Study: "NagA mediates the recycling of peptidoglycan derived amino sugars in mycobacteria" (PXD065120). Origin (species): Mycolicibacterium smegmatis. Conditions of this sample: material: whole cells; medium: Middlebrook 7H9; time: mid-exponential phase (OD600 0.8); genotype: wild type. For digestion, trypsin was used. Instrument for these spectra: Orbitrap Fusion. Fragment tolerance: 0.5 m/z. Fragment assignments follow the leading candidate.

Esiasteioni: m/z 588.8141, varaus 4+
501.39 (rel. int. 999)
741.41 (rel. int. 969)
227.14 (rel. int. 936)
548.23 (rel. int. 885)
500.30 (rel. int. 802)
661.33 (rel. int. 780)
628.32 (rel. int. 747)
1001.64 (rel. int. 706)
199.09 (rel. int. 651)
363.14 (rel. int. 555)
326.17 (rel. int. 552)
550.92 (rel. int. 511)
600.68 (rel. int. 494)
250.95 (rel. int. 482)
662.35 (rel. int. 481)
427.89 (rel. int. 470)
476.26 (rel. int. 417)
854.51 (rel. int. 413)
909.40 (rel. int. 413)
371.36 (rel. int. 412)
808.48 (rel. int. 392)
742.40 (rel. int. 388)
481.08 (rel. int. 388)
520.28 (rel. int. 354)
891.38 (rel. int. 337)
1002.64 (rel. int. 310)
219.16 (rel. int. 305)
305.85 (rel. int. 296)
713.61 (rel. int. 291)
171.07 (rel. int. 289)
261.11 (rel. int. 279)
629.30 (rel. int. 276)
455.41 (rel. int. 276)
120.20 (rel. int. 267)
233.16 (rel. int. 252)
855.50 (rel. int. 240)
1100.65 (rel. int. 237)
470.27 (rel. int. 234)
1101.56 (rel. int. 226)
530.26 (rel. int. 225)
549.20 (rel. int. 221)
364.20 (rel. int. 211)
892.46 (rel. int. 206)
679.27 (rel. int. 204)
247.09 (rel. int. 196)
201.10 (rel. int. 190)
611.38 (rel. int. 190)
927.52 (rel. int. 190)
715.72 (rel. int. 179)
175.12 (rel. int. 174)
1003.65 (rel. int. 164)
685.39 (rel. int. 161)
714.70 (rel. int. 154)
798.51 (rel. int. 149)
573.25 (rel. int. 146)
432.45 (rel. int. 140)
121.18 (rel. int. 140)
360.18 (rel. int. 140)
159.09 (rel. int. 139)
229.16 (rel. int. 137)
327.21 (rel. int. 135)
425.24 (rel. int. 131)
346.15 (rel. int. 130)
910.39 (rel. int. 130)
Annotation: y(1) = 175.12 | y(3) = 363.14 | y(4) = 500.30 | y(5) = 628.32 | y(6) = 741.41 | y(6)^2 = 371.36 | y(7) = 854.51 | y(7)^2 = 427.89 | y(8) = 1001.64 | y(8)^2 = 501.39 | y(9) = 1100.65 | y(9)^2 = 550.92 | y(10)^2 = 600.68 | y(12)^2 = 713.61 | y(12)^3 = 476.26 | b(6) = 679.27 | b(8) = 927.52 | y(3)-17 = 346.15 | y(5)-17 = 611.38 | b(5)-18 = 548.23 | b(6)-18 = 661.33 | a(2) = 159.09 | Imm-F = 120.20 | b(5)-18 isotope = 549.20 | y(5) isotope = 629.30 | y(6) isotope = 742.40 | y(7) isotope = 855.50 | y(8) isotope = 1002.64
Peptide: EGELHLFTPEVVFLLQHSTR
Confidence in the match: 99%
Precursor mass error: -0.0 ppm; Backbone bonds with an ion: 11 of 19; Protein match: Ferredoxin-dependent glutamate synthase 1 (MSMEG_3225, A0QXA1); Location: 813-832; Measured neutral mass: 2351.227 Da